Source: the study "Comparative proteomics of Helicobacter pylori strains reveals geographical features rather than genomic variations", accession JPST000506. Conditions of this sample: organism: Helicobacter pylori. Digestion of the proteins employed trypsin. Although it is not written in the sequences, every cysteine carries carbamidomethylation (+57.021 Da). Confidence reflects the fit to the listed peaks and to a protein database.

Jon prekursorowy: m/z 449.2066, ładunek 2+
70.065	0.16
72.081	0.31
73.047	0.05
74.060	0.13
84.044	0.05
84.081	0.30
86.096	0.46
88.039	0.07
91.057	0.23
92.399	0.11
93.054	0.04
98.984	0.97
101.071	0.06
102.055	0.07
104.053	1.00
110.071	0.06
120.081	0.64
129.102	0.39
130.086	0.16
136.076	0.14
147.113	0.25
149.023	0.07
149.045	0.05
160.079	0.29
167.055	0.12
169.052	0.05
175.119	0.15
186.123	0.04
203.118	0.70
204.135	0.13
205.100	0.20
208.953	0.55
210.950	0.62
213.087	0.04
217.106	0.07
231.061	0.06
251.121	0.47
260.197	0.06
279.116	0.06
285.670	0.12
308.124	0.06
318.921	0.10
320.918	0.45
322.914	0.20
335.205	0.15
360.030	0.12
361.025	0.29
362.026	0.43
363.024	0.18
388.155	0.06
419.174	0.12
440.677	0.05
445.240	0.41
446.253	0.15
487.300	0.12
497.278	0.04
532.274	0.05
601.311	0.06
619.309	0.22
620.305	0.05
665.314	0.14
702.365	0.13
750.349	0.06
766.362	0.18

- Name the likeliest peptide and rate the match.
  MTEM(ox)ELK (98%)

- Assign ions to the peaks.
  imm(T) = 74.060, imm(E-H2O) = 84.044, imm(K-NH3) = 84.081, imm(L/I) = 86.096, imm(E) = 102.055, imm(M) = 104.053, y1-H2O = 129.102, y1-NH3 = 130.086, y1 = 147.113, a2 = 205.100, y2 = 260.197, y5 = 665.314, y6-CH4SO = 702.365, y6 = 766.362

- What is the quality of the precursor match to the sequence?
  The error is +0.3 ppm relative to the theoretical m/z of 449.2064.

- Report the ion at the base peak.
  Ion: imm(M). m/z: 104.053. Corresponds to the immonium ion of methionine.